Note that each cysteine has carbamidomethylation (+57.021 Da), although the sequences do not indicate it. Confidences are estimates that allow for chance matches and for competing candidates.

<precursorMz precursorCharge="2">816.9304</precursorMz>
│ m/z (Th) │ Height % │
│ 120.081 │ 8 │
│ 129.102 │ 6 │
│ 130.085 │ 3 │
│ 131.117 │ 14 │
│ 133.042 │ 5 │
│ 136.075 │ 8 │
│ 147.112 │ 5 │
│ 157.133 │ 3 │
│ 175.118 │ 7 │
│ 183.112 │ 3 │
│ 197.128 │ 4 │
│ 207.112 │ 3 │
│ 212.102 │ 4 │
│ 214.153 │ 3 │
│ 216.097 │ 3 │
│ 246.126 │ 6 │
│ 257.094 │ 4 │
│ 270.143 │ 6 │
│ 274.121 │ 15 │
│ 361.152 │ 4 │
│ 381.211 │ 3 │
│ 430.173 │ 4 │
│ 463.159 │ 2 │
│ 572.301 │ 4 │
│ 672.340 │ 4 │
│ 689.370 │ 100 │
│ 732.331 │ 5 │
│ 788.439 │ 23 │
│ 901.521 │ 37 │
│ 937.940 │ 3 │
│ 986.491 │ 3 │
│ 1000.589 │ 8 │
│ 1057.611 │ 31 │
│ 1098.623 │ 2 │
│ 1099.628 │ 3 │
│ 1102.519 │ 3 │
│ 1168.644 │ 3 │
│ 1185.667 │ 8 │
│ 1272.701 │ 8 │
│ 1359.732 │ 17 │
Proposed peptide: LCSSQGVLVPGGFGVR (secure, 99%)
Modifications: only the fixed ones; Precursor error: +0.5 ppm; Backbone bonds with an ion: 9 of 15; Source protein: CTP synthase (CTPS1, A0A671WKC8); Protein positions: 373-388; Precursor neutral mass: 1631.846 Da; Residues the ladder does not order: L1-C2, P10-V15
Annotated peaks:
120.081 imm. F
133.042 imm. C(cam)
175.118 y1
197.128 VP internal
212.102 PGG internal
216.097 SQ internal
246.126 a2
274.121 b2
361.152 b3
430.173 b4-18
463.159 CSSQ internal
672.340 y7-17
689.370 y7
732.331 b7
788.439 y8
901.521 y9
1000.589 y10
1057.611 y11
1168.644 y12-17
1185.667 y12
1272.701 y13
1359.732 y14

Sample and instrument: The biological source of the sample is Sparus aurata. Experimental condition: material: skin mucus; treatment: hypoxia. Proteolysis: trypsin. Acquisition instrument: Q Exactive.